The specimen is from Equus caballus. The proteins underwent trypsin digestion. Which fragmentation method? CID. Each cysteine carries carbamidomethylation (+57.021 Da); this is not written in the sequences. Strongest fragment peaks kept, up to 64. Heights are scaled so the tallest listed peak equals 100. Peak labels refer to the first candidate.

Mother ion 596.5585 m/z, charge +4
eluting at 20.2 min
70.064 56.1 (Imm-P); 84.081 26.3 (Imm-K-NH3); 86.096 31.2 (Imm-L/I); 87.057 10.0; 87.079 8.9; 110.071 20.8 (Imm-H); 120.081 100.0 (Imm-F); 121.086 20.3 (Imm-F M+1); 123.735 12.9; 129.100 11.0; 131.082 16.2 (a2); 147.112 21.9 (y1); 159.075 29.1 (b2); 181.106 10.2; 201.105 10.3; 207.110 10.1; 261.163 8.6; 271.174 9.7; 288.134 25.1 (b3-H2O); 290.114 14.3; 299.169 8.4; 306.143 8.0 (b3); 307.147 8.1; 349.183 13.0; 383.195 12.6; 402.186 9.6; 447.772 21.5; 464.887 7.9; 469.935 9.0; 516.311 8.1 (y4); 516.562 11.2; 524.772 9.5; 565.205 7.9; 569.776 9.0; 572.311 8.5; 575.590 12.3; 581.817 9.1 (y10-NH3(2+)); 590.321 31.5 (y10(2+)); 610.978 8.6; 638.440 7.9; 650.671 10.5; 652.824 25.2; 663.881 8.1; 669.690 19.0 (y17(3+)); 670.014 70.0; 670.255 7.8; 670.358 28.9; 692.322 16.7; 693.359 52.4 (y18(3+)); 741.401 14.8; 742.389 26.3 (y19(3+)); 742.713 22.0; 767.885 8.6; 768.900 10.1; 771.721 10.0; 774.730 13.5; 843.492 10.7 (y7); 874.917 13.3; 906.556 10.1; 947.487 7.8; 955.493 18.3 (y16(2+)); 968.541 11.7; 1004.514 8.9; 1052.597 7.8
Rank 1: ASFAPMEDKLNQAHVEVQQLK
Match probability: 0.90
PTMs: none | Formula: C104H167N29O33S | Mass error: +2.0 ppm | Bonds covered: 8 of 20 | Protein: Outer dense fiber protein 2 (ODF2, A0A3Q2H439) | Species: Equus caballus | Precursor neutral mass: 2382.205 Da